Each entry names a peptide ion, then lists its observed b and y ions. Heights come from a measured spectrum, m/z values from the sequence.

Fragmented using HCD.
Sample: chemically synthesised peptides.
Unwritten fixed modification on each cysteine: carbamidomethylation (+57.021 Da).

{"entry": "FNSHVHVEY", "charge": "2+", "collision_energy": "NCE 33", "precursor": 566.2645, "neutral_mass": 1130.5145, "data": [[182.081, 380, "y1"], [262.119, 340, "b2"], [311.124, 110, "y2"], [349.151, 50, "b3"], [361.672, 569, "b6^2"], [392.193, 60, "y6^2"], [410.192, 40, "y3"], [411.206, 300, "b7^2"], [435.709, 100, "y7^2"], [475.728, 470, "b8^2"], [486.210, 180, "b4"], [492.730, 130, "y8^2"], [547.251, 370, "y4"], [585.278, 390, "b5"], [646.320, 130, "y5"], [722.337, 999, "b6"], [783.378, 120, "y6"], [821.405, 310, "b7"], [870.410, 290, "y7"], [950.448, 100, "b8"], [984.453, 130, "y8"]]}

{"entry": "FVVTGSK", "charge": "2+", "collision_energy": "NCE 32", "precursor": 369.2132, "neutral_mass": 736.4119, "data": [[147.113, 230, "y1"], [234.145, 220, "y2"], [247.144, 190, "b2"], [291.166, 519, "y3"], [392.214, 669, "y4"], [447.260, 10, "b4"], [491.282, 999, "y5"], [590.351, 280, "y6"]]}

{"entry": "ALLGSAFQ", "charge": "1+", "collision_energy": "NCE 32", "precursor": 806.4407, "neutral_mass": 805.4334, "data": [[147.076, 619, "y1"], [185.128, 350, "b2"], [294.145, 999, "y2"], [298.213, 140, "b3"], [355.234, 160, "b4"], [365.182, 130, "y3"], [442.266, 140, "b5"], [452.214, 80, "y4"], [509.235, 110, "y5"], [513.303, 210, "b6"], [622.320, 150, "y6"], [660.372, 50, "b7"]]}

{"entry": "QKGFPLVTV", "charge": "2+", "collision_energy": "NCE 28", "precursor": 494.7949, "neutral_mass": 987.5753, "data": [[118.086, 140, "y1"], [219.134, 999, "y2"], [279.655, 50, "b5^2"], [314.182, 10, "b3"], [318.202, 40, "y3"], [336.197, 30, "b6^2"], [385.732, 40, "b7^2"], [436.255, 30, "b8^2"], [461.251, 60, "b4"], [528.339, 70, "y5"], [558.303, 20, "b5"], [671.388, 250, "b6"], [770.456, 290, "b7"], [871.504, 50, "b8"]]}

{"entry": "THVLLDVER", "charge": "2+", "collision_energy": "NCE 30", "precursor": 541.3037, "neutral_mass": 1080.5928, "data": [[175.119, 90, "y1"], [239.114, 929, "b2"], [304.162, 10, "y2"], [338.182, 440, "b3"], [403.230, 150, "y3"], [451.266, 70, "b4"], [490.780, 230, "y8^2"], [518.257, 110, "y4"], [564.350, 30, "b5"], [631.341, 230, "y5"], [679.377, 30, "b6"], [744.425, 709, "y6"], [843.493, 999, "y7"]]}

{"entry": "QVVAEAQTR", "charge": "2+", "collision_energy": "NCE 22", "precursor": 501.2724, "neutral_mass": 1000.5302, "data": [[175.119, 50, "y1"], [228.134, 769, "b2"], [276.167, 150, "y2"], [327.203, 250, "b3"], [338.175, 260, "y6^2"], [387.709, 589, "y7^2"], [398.240, 60, "b4"], [404.225, 240, "y3"], [437.243, 20, "y8^2"], [475.262, 999, "y4"], [527.282, 40, "b5"], [598.320, 10, "b6"], [604.305, 689, "y5"], [675.342, 989, "y6"], [774.410, 999, "y7"], [873.479, 30, "y8"]]}

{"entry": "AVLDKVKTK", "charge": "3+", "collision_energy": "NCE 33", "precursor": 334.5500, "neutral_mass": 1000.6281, "data": [[147.113, 999, "y1"], [171.113, 160, "b2"], [248.160, 400, "y2"], [302.213, 90, "y5^2"], [359.727, 140, "y6^2"], [376.255, 749, "y3"], [416.269, 170, "y7^2"], [475.324, 340, "y4"], [603.419, 759, "y5"], [718.446, 460, "y6"]]}

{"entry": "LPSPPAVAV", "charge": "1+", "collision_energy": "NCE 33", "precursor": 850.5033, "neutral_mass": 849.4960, "data": [[211.144, 50, "b2"], [298.176, 30, "b3"], [395.229, 60, "b4"], [456.282, 90, "y5"], [553.334, 999, "y6"], [563.319, 80, "b6"], [640.366, 20, "y7"], [662.387, 120, "b7"], [733.424, 40, "b8"], [737.419, 30, "y8"]]}

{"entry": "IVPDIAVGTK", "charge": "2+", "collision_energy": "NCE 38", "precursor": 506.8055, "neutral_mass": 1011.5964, "data": [[147.113, 210, "y1"], [213.160, 300, "b2"], [248.160, 160, "y2"], [305.182, 669, "y3"], [400.729, 549, "y8^2"], [404.250, 669, "y4"], [475.287, 669, "y5"], [588.372, 699, "y6"], [703.398, 969, "y7"], [800.451, 999, "y8"], [899.520, 10, "y9"]]}

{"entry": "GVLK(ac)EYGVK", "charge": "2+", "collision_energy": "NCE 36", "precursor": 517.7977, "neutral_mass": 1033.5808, "data": [[147.113, 270, "y1"], [157.097, 330, "b2"], [246.181, 70, "y2"], [270.181, 70, "b3"], [303.203, 290, "y3"], [383.211, 60, "y6^2"], [439.753, 190, "y7^2"], [466.266, 500, "y4"], [569.329, 10, "b5"], [595.309, 579, "y5"], [732.393, 50, "b6"], [765.414, 999, "y6"], [878.498, 809, "y7"]]}

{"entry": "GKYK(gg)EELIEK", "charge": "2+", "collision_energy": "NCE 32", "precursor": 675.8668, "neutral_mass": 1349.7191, "data": [[147.113, 739, "y1"], [186.124, 729, "b2"], [276.155, 999, "y2"], [349.187, 320, "b3"], [389.239, 400, "y3"], [425.209, 60, "b6^2"], [481.751, 100, "b7^2"], [501.777, 70, "y7^2"], [502.324, 310, "y4"], [538.293, 50, "b8^2"], [583.309, 410, "y8^2"], [591.325, 300, "b4"], [602.814, 30, "b9^2"], [631.366, 270, "y5"], [647.356, 539, "y9^2"], [720.367, 220, "b5"], [760.409, 609, "y6"], [849.410, 380, "b6"], [962.494, 879, "b7"], [1002.547, 629, "y7"], [1075.578, 639, "b8"], [1165.610, 859, "y8"], [1204.621, 310, "b9"]]}

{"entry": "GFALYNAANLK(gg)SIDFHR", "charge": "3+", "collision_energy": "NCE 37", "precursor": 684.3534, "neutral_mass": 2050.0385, "data": [[175.119, 330, "y1"], [205.097, 979, "b2"], [276.134, 709, "b3"], [312.178, 170, "y2"], [389.218, 30, "b4"], [459.246, 639, "y3"], [508.767, 80, "y7^2"], [552.282, 10, "b5"], [565.309, 80, "y8^2"], [574.273, 350, "y4"], [622.331, 50, "y9^2"], [657.849, 30, "y10^2"], [687.357, 200, "y5"], [693.368, 80, "y11^2"], [750.389, 60, "y12^2"], [774.389, 999, "y6"], [831.921, 30, "y13^2"], [1016.527, 490, "y7"], [1129.611, 240, "y8"], [1243.654, 320, "y9"], [1314.691, 220, "y10"], [1385.728, 110, "y11"], [1499.771, 40, "y12"]]}